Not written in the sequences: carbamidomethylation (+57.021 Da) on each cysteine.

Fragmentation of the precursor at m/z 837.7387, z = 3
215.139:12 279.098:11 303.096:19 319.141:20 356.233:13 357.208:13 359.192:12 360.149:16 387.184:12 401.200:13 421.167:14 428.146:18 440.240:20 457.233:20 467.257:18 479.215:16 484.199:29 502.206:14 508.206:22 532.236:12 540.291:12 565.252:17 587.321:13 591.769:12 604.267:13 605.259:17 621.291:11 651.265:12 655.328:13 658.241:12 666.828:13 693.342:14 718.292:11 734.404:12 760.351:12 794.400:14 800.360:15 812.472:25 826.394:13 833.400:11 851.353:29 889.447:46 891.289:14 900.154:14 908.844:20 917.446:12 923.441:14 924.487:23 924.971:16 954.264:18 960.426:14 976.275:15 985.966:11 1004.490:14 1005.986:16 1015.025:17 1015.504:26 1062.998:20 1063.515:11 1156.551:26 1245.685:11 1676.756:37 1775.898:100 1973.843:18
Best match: SLDADYAPLQQFFVVMEHCLK (0.90)
Modifications: only the fixed ones; Formula: C114H171N27O33S2; Calculated monoisotopic mass: 2510.1974 Da; Matched intensity: 21%; Bond coverage: 5 of 20; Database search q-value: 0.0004; From protein: RUN and FYVE domain-containing protein 1 (Rufy1, Q8BIJ7); Protein positions: 141-161; Organism: Mus musculus
Fragment ions:
215.139 12 n/a
279.098 11 n/a
303.096 19 n/a
319.141 20 n/a
356.233 13 n/a
357.208 13 n/a
359.192 12 a4
360.149 16 n/a
387.184 12 b4
401.200 13 n/a
421.167 14 n/a
428.146 18 n/a
440.240 20 n/a
457.233 20 n/a
467.257 18 n/a
479.215 16 n/a
484.199 29 b5-18
502.206 14 b5
508.206 22 n/a
532.236 12 n/a
540.291 12 n/a
565.252 17 n/a
587.321 13 n/a
591.769 12 n/a
604.267 13 n/a
605.259 17 n/a
621.291 11 n/a
651.265 12 n/a
655.328 13 y10^2
658.241 12 n/a
666.828 13 n/a
693.342 14 n/a
718.292 11 b7-18
734.404 12 n/a
760.351 12 n/a
794.400 14 n/a
800.360 15 n/a
812.472 25 n/a
826.394 13 n/a
833.400 11 n/a
851.353 29 n/a
889.447 46 n/a
891.289 14 n/a
900.154 14 n/a
908.844 20 n/a
917.446 12 n/a
923.441 14 n/a
924.487 23 n/a
924.971 16 n/a
954.264 18 n/a
960.426 14 n/a
976.275 15 n/a
985.966 11 n/a
1004.490 14 n/a
1005.986 16 n/a
1015.025 17 n/a
1015.504 26 y8
1062.998 20 y17^2
1063.515 11 n/a
1156.551 26 n/a
1245.685 11 n/a
1676.756 37 n/a
1775.898 100 y14
1973.843 18 n/a

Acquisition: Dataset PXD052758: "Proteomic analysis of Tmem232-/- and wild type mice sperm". The material is from Mus musculus. Cleaved with trypsin. Instrument = timsTOF Pro. Multiply charged fragments may be listed at their singly charged m/z, since the data were charge-deconvoluted.